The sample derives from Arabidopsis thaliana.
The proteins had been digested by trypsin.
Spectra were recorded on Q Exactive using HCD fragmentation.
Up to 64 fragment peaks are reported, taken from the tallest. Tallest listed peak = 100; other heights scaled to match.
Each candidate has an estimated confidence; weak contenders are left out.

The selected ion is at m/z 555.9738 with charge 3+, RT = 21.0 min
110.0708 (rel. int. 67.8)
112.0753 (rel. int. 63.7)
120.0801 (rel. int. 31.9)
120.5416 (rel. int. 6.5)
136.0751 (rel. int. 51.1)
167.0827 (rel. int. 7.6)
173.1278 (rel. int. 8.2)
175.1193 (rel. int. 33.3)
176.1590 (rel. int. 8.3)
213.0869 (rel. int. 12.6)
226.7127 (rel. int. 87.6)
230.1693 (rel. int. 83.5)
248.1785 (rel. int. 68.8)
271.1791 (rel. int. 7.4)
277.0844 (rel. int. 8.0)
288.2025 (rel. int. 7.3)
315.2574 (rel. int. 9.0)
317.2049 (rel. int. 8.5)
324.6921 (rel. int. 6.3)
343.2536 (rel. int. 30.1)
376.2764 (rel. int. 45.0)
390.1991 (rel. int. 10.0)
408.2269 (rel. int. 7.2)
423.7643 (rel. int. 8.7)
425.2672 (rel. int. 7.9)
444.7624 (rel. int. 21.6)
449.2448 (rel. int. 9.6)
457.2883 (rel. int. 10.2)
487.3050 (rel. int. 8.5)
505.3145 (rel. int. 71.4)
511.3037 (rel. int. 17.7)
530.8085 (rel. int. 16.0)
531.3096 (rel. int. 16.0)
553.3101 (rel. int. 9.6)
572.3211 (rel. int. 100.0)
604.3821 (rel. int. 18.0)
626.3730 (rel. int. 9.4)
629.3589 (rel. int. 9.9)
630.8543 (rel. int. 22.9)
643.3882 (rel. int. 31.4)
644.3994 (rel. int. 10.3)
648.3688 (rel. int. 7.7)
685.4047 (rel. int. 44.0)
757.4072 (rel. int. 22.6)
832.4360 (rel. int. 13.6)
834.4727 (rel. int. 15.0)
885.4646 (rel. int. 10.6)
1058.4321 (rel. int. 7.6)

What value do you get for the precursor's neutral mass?
By the relation M = (m/z − 1.00728) × 3, M is 1664.900 Da.

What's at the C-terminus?
Lysine (K)

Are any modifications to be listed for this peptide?
Yes, it has a TMT 6/10/11-plex tag on the N-terminus, oxidation on M5 and a TMT 6/10/11-plex tag on K10.

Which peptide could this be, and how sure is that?
  (+229.16)-VQDIM(+15.99)ETVEK(+229.16), very strong

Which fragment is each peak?
572.3211	b3
230.1693	intact tag
505.3145	y2
376.2764	y1
685.4047	b4
604.3821	y3
834.4727	y5
832.4360	b5
487.3050	y2-H2O